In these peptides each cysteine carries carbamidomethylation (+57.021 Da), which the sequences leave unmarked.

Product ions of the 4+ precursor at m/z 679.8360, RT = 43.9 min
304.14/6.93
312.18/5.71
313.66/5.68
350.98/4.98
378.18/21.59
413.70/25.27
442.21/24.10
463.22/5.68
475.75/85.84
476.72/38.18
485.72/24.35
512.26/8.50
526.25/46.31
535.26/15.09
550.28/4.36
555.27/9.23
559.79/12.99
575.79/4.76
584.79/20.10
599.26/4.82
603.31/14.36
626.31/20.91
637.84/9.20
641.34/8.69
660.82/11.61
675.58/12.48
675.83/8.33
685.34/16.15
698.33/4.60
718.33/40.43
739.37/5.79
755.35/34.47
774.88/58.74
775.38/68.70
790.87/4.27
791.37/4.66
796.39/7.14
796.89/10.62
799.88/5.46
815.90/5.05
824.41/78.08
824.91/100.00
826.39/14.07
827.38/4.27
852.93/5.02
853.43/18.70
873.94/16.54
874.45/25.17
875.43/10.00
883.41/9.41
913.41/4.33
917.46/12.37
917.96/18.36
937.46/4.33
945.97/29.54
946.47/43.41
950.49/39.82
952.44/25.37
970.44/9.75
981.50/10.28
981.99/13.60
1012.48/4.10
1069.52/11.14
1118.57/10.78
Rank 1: RM[Oxidation]PPGAEAGSVVLDDSPAPPAPFEHR
P(correct): 99%
Alternatives: nothing close
Modifications: oxidation on M2
Elemental formula: C118H182N34O38S
Calculated monoisotopic mass: 2715.3075 Da
Error: +2.7 ppm
Intensity explained: 92%
Protein match: Myosin light chain kinase 3 (MYLK3, Q32MK0)
Protein positions: 475-500
Order taken from the database: R1-M2, P3-G5, P17-A18, P20-A21, P22-E24, H25-R26
Peaks accounted for:
304.14,b2
312.18,y2
313.66,b6 2+
378.18,b7 2+
413.70,b8 2+
442.21,b9 2+
475.75,y8 2+
476.72,b10-H2O 2+
485.72,b10 2+
526.25,b11-H2O 2+
535.26,b11 2+
555.27,b5
559.79,y10 2+
575.79,b12-H2O 2+
584.79,b12 2+
603.31,y11 2+
626.31,b6
641.34,b13 2+
660.82,y12 2+
675.58,parent-NH3 4+
675.83,parent-NH3 4+ isotope
685.34,y5
718.33,y13 2+
755.35,b7
774.88,y14 2+
775.38,y14 2+ isotope
790.87,b16-H2O 2+
791.37,b16-NH3 2+
799.88,b16 2+
815.90,y15-NH3 2+
824.41,y15 2+
824.91,y15 2+ isotope
826.39,b8
853.43,y7
873.94,y16 2+
874.45,y16 2+ isotope
883.41,b9
917.46,y17 2+
917.96,y17 2+ isotope
937.46,y18-NH3 2+
945.97,y18 2+
946.47,y18 2+ isotope
950.49,y8
952.44,b10-H2O
970.44,b10
981.50,y19 2+
981.99,y19 2+ isotope
1069.52,b11
1118.57,y10

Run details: Taxon: Homo sapiens. Proteins were cut into peptides with trypsin. Fragmentation method: HCD.